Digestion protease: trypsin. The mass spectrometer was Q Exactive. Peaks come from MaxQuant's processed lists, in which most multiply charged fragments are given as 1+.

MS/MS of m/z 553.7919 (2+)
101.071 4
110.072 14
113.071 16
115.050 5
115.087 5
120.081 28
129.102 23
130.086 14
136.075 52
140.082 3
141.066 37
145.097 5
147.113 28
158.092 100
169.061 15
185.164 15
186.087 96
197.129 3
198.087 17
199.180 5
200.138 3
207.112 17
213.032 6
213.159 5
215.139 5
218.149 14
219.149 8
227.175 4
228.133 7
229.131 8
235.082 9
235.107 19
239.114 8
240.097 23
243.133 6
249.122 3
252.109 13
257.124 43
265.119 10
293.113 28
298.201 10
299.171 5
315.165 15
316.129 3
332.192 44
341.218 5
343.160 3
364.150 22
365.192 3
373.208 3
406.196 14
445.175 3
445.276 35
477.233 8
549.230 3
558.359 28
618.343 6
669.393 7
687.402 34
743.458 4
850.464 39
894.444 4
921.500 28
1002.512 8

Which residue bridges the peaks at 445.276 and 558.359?
The two peaks differ by 113.083; this matches leucine or isoleucine (L/I), residue mass 113.084.

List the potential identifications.
NAAYEIINAK, 90%

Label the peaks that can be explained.
129.102 -> y1-H2O, 130.086 -> y1-NH3, 136.075 -> Y immonium, 147.113 -> y1, 158.092 -> a2, 169.061 -> b2-NH3, 186.087 -> b2, 199.180 -> int(II-CO), 200.138 -> y2-H2O, 207.112 -> int(AY-CO), 215.139 -> int(EI-CO), 218.149 -> y2, 227.175 -> int(II), 228.133 -> int(IN), 229.131 -> a3, 235.107 -> int(AY), 239.114 -> b3-H2O, 240.097 -> b3-NH3, 243.133 -> int(EI), 257.124 -> b3, 265.119 -> int(YE-CO), 293.113 -> int(YE), 299.171 -> int(INA), 315.165 -> y3-NH3, 332.192 -> y3, 341.218 -> int(IIN), 364.150 -> int(AYE), 406.196 -> int(YEI), 445.276 -> y4, 477.233 -> int(AYEI), 549.230 -> b5, 558.359 -> y5, 669.393 -> y6-H2O, 687.402 -> y6, 850.464 -> y7, 921.500 -> y8

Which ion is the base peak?
m/z 158.092: a2, the first 2 residues (NA), charge 1+, minus CO.